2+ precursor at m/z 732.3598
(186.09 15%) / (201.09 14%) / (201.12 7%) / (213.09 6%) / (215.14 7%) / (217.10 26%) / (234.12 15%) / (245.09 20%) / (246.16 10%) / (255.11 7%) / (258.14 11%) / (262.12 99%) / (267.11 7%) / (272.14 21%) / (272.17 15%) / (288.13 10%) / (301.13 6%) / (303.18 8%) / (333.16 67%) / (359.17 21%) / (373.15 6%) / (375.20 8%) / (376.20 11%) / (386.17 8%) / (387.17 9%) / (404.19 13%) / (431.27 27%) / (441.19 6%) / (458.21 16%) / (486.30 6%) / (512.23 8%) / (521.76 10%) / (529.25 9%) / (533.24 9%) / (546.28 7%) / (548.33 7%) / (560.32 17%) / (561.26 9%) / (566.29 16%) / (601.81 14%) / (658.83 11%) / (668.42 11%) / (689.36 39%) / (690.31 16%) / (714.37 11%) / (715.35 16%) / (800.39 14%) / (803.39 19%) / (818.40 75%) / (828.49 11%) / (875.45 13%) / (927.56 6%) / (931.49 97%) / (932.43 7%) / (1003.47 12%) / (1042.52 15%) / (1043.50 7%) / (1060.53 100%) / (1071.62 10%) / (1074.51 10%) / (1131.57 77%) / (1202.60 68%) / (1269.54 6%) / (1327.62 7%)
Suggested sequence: FNAAEIEEEQRK [high, 99%]
PTMs: none; Chemical formula: C62H98N18O23; Monoisotopic mass: 1462.7052 Da; Explained intensity: 68%; Protein match: Isoleucine--tRNA ligase (ileS, Q8KFL5); Residues: 663-674; Precursor neutral mass: 1462.705 Da; Termini: one end was not made by the enzyme
Assigned peaks: y8 (1060.53), b2 (262.12), y7 (931.49), y9 (1131.57), y6 (818.40), y10 (1202.60), b3 (333.16), y5 (689.36), y3 (431.27), b2-NH3 (245.09), y4 (560.32), y9²⁺ (566.29), int. NA (186.09), a2 (234.12), y8-H2O (1042.52), y10²⁺ (601.81), y6-H2O (800.39), int. AE (201.09), b4 (404.19), a4 (376.20), y11²⁺ (658.83), y8-H2O²⁺ (521.76), b4-NH3 (387.17), b5 (533.24), int. NAAE (386.17), y8-NH3 (1043.50)

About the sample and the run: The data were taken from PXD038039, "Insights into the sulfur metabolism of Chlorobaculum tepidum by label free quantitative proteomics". Organism of origin: Chlorobaculum tepidum TLS. Conditions of this sample: material: whole cell lysate; time: 20 hours post incubation. Protein cleavage by trypsin. Fragmentation technique: HCD.